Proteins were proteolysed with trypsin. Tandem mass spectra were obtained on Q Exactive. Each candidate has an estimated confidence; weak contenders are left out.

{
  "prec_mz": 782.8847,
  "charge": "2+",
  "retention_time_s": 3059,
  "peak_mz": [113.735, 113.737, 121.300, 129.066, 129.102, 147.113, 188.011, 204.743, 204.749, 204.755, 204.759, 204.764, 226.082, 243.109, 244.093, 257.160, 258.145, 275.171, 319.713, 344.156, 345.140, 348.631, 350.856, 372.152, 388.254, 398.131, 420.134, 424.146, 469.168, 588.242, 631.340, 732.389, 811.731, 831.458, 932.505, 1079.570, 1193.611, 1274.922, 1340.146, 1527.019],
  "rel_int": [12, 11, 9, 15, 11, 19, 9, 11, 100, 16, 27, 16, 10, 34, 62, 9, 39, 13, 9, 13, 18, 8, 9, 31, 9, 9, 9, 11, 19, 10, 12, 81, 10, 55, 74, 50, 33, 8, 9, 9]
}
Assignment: AGNENFTVTDQIQK, 0.99
Calculated monoisotopic mass: 1563.7529 Da
Intensity explained: 66%
Bonds covered: 11 of 13
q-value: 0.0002
Identified fragments:
b2	129.07
y1-H2O	129.10
y1	147.11
b3-NH3	226.08
b3	243.11
NE internal	244.09
y2-H2O	257.16
y2-NH3	258.15
y2	275.17
a4	344.16
TDQ internal	345.14
b4	372.15
y3	388.25
b5-NH3	469.17
y5	631.34
y6	732.39
y7	831.46
y8	932.51
y9	1079.57
y10	1193.61